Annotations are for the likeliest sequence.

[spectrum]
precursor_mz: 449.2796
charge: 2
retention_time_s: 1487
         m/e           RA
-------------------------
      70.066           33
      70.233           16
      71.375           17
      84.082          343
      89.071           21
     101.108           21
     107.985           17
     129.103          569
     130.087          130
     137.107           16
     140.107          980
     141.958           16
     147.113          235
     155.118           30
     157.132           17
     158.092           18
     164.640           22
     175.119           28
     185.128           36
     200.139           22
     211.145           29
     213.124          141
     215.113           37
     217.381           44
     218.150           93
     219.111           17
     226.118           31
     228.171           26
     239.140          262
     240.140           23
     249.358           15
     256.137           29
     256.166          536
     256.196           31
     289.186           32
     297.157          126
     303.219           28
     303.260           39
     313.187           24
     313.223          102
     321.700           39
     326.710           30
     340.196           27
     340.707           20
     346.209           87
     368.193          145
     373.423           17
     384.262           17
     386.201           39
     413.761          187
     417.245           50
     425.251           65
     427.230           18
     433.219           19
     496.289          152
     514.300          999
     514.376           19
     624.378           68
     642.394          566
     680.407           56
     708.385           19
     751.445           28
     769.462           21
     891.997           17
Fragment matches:
- 147.113: y1+ +K
- 218.150: y2+ +A
- 289.186: y3+ +A
- 346.209: y4+ +G
- 417.245: y5+ +A
- 514.300: y6+ +P
- 642.394: y7+ +K
- 321.700: y7++
- 413.761: y8++ +K[+56.0262]
- 256.166: b2+ +AK[+56.0262]
- 384.262: b3+ +K
- 680.407: b7+
- 340.707: b7++
- 751.445: b8+ +A
- 129.103: y1-H2O+
- 130.087: y1-NH3+
- 200.139: y2-H2O+
- 313.187: y7-NH3++
- 239.140: b2-NH3+
- 228.171: a2+
- 226.118: internal PAG
- 297.157: internal PAGA
- 313.223: internal K[+56.0262]K
- 368.193: internal PAGAA
- 70.066: immonium P
- 84.082: immonium K-NH3
- 101.108: immonium K
Hits:
1. AK[+56.0262]KPAGAAK 90%
Matched intensity: 69% | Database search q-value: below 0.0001 | Source protein: Histone H1.4 (H1-4, P10412) | Protein positions: 128-136 | Taxon: Homo sapiens

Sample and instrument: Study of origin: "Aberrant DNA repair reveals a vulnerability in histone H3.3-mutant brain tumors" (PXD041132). Source organism: Homo sapiens. The sample: strain: U2OS; material: cells (histone gel bands from total extract). Digestion of the proteins employed trypsin. Setup: Q Exactive HF, HCD.